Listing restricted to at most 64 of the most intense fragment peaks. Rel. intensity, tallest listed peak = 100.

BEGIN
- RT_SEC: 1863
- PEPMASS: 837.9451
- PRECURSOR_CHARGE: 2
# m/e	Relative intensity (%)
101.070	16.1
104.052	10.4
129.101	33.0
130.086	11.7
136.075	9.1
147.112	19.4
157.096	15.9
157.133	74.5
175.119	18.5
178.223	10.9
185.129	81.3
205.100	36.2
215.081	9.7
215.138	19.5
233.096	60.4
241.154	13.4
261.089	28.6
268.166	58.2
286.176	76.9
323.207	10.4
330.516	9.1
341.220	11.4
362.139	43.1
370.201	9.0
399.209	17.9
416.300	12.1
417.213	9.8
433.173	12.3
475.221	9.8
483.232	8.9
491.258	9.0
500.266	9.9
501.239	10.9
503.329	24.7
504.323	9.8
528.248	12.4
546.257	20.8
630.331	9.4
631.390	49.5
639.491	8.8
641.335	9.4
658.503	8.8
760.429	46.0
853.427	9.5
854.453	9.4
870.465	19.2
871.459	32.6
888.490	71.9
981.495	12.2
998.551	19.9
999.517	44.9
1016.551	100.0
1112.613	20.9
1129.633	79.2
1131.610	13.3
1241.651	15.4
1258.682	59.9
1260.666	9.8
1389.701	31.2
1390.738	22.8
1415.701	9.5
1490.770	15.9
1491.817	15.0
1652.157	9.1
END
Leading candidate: ALTMEIQQEQSRLK
Est. probability: 99%
Also possible: none found
Precursor mass error: -0.8 ppm
Bond coverage: 12 of 13
Observed mass: 1673.876 Da
Stretches of unproven order: A1-L2
Peak annotations: 101.070 = imm(Q) | 104.052 = imm(M) | 129.101 = y1-H2O | 130.086 = y1-NH3 | 147.112 = y1 | 157.133 = a2 | 185.129 = b2 | 205.100 = internal-TM-CO | 215.138 = internal-LT | 233.096 = internal-TM | 261.089 = internal-ME | 268.166 = b3-H2O | 286.176 = b3 | 362.139 = internal-TME | 399.209 = b4-H2O | 416.300 = y3 | 417.213 = b4 | 475.221 = internal-LTME | 500.266 = y8-NH3++ | 501.239 = internal-EQSR | 503.329 = y4 | 528.248 = b5-H2O | 546.257 = b5 | 631.390 = y5 | 641.335 = b6-H2O | 760.429 = y6 | 870.465 = y7-H2O | 871.459 = y7-NH3 | 888.490 = y7 | 998.551 = y8-H2O | 999.517 = y8-NH3 | 1016.551 = y8 | 1112.613 = y9-NH3 | 1129.633 = y9 | 1241.651 = y10-NH3 | 1258.682 = y10 | 1389.701 = y11 | 1415.701 = b12 | 1490.770 = y12

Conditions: Sample details: run type: standard. Fragmentation was done with HCD. Material: synthetic peptides.